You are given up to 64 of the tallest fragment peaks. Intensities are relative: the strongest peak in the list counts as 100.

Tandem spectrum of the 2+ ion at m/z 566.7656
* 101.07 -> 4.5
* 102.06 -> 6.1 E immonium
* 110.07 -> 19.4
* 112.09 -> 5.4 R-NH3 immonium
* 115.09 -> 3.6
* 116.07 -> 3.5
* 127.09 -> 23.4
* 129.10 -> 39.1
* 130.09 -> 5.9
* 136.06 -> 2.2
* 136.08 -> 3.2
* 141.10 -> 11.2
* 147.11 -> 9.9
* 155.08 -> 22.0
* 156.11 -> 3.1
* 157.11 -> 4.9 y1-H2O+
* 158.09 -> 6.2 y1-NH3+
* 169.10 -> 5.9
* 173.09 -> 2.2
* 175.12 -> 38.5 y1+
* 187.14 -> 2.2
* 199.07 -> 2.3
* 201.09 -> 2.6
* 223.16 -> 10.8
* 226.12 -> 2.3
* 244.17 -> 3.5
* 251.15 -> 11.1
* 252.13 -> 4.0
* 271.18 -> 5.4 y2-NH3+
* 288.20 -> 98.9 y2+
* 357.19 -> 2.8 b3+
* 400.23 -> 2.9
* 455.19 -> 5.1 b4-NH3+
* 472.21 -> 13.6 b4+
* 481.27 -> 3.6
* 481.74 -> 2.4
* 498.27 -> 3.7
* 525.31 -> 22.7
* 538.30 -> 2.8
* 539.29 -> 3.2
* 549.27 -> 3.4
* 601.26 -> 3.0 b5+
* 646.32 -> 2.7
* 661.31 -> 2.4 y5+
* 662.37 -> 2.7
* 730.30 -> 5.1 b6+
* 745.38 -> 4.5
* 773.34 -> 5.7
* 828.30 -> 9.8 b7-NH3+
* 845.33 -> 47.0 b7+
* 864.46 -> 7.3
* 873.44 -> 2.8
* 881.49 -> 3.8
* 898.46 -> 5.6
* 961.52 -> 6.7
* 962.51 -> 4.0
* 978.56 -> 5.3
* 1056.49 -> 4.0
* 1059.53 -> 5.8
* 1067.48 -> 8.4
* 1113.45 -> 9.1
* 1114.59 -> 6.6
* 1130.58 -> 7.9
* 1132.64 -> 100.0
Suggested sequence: RAEDEEDIR
Match confidence: confident
Modifications: none; Chemical formula: C44H73N15O20; Explained intensity: 37%; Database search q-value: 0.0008; Protein match: Helicase SRCAP (SRCAP, Q6ZRS2); Position in protein: 2247-2255

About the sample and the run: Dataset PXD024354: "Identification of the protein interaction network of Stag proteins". Organism: Homo sapiens. Conditions of this sample: strain: HCT116 RAD21-mAID-mClover OsTIR1; material: chromatin-bound protein immunoprecipitate. The protease here was trypsin. The measurements were made on Q Exactive. Note that fragments of known charge are reported as if singly charged.